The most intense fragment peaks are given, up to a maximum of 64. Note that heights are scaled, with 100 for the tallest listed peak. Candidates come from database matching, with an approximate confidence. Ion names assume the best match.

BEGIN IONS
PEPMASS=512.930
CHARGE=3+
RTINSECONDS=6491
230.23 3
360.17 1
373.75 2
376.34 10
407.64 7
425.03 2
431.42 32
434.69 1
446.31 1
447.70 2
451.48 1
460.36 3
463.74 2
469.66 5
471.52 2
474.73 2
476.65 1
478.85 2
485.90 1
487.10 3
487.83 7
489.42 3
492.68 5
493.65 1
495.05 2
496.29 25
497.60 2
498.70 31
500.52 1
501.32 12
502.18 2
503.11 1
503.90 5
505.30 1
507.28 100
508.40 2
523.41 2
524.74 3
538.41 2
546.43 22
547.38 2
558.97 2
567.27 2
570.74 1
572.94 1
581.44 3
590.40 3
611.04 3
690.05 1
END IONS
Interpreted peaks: {"376.34": "y1", "489.42": "y2", "496.29": "b9++", "507.28": "p-H2O+++", "546.43": "y3", "547.38": "y3 M+1", "590.40": "y9++"}
Sequences that fit:
#1 [Acetyl]-MALNSSTEDGIK[TMT6plex] [almost certain]
Monoisotopic mass: 1535.7704 Da
Matched intensity: 50%
Bond coverage: 4 of 11
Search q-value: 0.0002
Species: Mus musculus
Measured neutral mass: 1535.768 Da
Order not fixed by the main ion series: M1-L3, N4-D9

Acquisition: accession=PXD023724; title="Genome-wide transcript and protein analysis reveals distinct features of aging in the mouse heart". Sample from Mus musculus. Whole hearts lysed in SDS buffer, reduced/alkylated, methanol/chloroform precipitated, Lys-C/trypsin digested, TMT 10-plex labelled, basic reversed-phase fractionated into 24 fractions, LC-MS/MS on Orbitrap Fusion. Experimental condition: strain: Diversity Outbred; material: heart; mixed in run: 10 mice of ages 6, 12 and 18 months, both sexes. Proteins were subjected to digestion with trypsin. Fragment spectra were generated by CID and measured on Orbitrap Fusion. Low-resolution MS/MS; allow 0.5 m/z on fragment masses.